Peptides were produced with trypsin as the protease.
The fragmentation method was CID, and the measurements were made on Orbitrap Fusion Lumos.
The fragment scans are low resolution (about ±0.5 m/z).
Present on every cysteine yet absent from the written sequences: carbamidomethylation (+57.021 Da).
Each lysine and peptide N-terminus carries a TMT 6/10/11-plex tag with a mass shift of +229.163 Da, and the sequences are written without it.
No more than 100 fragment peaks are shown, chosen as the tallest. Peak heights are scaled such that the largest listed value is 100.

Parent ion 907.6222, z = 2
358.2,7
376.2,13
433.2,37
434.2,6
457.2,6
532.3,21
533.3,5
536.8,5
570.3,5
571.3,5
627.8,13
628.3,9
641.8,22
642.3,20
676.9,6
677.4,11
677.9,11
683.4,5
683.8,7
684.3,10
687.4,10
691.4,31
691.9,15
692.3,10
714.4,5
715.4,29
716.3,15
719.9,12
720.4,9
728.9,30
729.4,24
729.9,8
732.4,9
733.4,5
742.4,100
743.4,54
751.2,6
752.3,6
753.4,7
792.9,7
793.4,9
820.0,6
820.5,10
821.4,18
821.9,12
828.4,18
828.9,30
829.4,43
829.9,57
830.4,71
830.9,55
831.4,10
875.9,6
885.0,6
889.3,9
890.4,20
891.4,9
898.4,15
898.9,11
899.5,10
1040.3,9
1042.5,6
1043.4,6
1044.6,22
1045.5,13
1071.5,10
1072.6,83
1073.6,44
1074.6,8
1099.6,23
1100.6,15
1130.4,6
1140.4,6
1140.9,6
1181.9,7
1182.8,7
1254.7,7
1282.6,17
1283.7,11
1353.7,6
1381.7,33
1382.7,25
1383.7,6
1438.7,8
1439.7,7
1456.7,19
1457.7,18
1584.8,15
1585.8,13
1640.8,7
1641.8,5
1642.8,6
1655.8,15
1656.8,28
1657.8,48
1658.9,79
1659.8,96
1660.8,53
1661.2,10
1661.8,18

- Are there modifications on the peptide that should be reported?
  Modifications to report: none.

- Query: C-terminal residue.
  Lysine, i.e. K.

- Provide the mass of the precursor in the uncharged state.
  Neutral mass = 2 × (m/z − 1.00728) = 1813.230 Da.

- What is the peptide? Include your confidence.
  QKKPLVGK
Probability: 0.95

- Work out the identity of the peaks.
  - 376.2: y1
- 433.2: y2
- 434.2: y2 isotope
- 532.3: y3
- 533.3: y3 isotope
- 628.3: y4-NH3
- 687.4: a2
- 691.4: b6 2+
- 715.4: b2
- 716.3: b2 isotope
- 728.9: y7 2+
- 742.4: y5
- 743.4: y5 isotope
- 898.4: p-H2O 2+
- 1044.6: a3
- 1072.6: b3
- 1073.6: b3 isotope
- 1099.6: y6
- 1100.6: y6 isotope
- 1254.7: a5
- 1282.6: b5
- 1283.7: b5 isotope
- 1381.7: b6
- 1382.7: b6 isotope
- 1438.7: b7
- 1439.7: b7 isotope
- 1456.7: y7
- 1457.7: y7 isotope